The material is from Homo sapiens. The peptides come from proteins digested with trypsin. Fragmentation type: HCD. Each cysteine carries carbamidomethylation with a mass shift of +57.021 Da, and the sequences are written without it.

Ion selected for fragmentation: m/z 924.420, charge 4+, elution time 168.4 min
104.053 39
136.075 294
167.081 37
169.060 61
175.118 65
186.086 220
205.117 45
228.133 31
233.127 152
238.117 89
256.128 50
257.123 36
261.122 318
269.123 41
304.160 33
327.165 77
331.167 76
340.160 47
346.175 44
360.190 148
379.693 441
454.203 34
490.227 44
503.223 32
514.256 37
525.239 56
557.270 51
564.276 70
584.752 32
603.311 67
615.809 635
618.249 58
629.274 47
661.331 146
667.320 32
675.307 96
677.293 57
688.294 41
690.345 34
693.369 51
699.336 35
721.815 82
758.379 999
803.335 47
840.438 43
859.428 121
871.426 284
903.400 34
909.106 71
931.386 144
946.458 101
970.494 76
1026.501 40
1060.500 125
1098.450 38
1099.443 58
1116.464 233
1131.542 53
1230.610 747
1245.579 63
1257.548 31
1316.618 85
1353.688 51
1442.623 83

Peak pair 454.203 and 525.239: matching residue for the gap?
The peaks are 71.036 apart, matching alanine (A) with residue mass 71.037.

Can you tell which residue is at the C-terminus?
Arginine, symbol R.

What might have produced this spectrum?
{"GQPGNAYDGAGQPSAAYLSMSQGAVANANSTPPPYER": "99%"}

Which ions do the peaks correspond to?
175.118 -> y1; 304.160 -> y2; 564.276 -> y4; 661.331 -> y5; 331.167 -> y5^2; 758.379 -> y6; 379.693 -> y6^2; 859.428 -> y7; 946.458 -> y8; 1060.500 -> y9; 1131.542 -> y10; 1245.579 -> y11; 1316.618 -> y12; 186.086 -> b2; 340.160 -> b4; 454.203 -> b5; 525.239 -> b6; 803.335 -> b8; 931.386 -> b10; 1116.464 -> b12; 1442.623 -> b16; 557.270 -> y10-H2O^2; 699.336 -> y13-H2O^2; 169.060 -> b2-NH3; 1098.450 -> b12-H2O; 1099.443 -> b12-NH3; 228.133 -> internal GAV; 233.127 -> internal PY-CO; 238.117 -> internal PSA-H2O; 256.128 -> internal PSA; 257.123 -> internal AGQ; 261.122 -> internal PY; 269.123 -> internal PGN; 327.165 -> internal PSAA; 490.227 -> internal PSAAY; 503.223 -> internal PGNAY; 603.311 -> internal PSAAYL; 618.249 -> internal PGNAYD; 104.053 -> Imm-M; 136.075 -> Imm-Y

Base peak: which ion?
For m/z 758.379, the assignment is y6: the last 6 residues (PPPYER), charge 1+.